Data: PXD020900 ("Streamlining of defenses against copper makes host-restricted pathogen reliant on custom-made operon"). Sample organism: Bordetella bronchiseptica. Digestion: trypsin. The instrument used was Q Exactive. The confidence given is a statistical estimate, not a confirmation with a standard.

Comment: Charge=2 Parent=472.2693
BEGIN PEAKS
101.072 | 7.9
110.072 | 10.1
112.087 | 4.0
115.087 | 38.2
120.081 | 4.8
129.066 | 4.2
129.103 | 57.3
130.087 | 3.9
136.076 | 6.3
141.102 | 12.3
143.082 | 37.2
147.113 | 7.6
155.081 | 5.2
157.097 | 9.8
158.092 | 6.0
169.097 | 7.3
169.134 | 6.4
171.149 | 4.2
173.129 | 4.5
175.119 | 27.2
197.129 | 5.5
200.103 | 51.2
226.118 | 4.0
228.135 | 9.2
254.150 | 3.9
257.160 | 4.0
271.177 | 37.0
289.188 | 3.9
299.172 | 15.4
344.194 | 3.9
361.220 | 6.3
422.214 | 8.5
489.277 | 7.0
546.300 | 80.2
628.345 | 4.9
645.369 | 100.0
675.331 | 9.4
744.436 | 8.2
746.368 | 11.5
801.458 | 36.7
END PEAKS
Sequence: AAGVVGQSVR, high
Elemental formula: C39H70N14O13
Matched intensity: 82%
Protein's organism: Bordetella bronchiseptica
Measured neutral mass: 942.524 Da
Ion assignments:
  645.37 y6
  546.30 y5
  129.10 internal-GV-CO
  200.10 b3
  115.09 a2
  143.08 b2
  271.18 a4
  801.46 y8
  175.12 y1
  299.17 b4
  157.10 internal-GV
  228.14 internal-AGV
  744.44 y7
  101.07 Imm-Q
  489.28 y4
  361.22 y3
  158.09 y1-NH3
  628.35 y6-NH3
  129.07 internal-AG
  257.16 y2-NH3
  112.09 Imm-R-NH3
  344.19 y3-NH3